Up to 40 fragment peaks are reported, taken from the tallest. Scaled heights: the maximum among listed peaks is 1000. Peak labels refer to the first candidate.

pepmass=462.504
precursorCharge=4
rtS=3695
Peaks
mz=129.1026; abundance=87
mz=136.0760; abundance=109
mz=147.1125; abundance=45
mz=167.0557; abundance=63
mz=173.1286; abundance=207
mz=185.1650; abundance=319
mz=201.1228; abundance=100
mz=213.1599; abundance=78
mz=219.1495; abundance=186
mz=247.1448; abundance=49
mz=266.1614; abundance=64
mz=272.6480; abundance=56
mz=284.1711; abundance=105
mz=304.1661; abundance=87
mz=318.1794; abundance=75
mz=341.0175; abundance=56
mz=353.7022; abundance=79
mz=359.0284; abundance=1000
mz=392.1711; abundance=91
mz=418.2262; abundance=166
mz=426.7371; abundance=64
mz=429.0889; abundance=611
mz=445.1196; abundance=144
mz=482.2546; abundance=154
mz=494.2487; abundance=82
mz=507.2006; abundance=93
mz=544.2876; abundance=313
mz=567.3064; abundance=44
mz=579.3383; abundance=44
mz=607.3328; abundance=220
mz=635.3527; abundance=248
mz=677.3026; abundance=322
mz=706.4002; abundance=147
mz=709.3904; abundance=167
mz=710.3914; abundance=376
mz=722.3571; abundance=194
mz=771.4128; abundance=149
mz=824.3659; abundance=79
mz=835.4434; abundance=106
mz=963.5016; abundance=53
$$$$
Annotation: 544.2876 y_4, 607.3328 b_5, 418.2262 b_7++, 482.2546 b_8++, 771.4128 y_7, 706.4002 b_6, 136.0760 imm Y, 835.4434 b_7, 284.1711 y_2, 304.1661 b_5++, 129.1026 y_1-H2O, 494.2487 b_4, 353.7022 b_6++, 266.1614 y_2-H2O, 272.6480 y_4++, 963.5016 b_8, 147.1125 y_1, 579.3383 a_5, 567.3064 b_10++
Rank 1: RHEALVEQLGGIPYHK
Certainty: 99%
Formula: C83H131N25O23
Calculated mass: 1845.9850 Da
Explained intensity: 32%
Cleavages seen: 10 of 15
Source protein: Malate dehydrogenase (CELE_VF13D12L.3, G5EDW8)
Location: 363-378
Taxon: Caenorhabditis elegans
Order not shown by the fragments: R1-A4, G11-I12, P13-Y14

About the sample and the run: Origin (species): Caenorhabditis elegans. About 4000 worms per sample lysed with a TissueLyser II, in-solution tryptic digestion, micro-SPE clean-up, LC-MS/MS on a Q Exactive. Sample conditions: material: whole worms; extract: tryptic digest of worm lysate. Protease used: trypsin. Spectra were acquired on Q Exactive.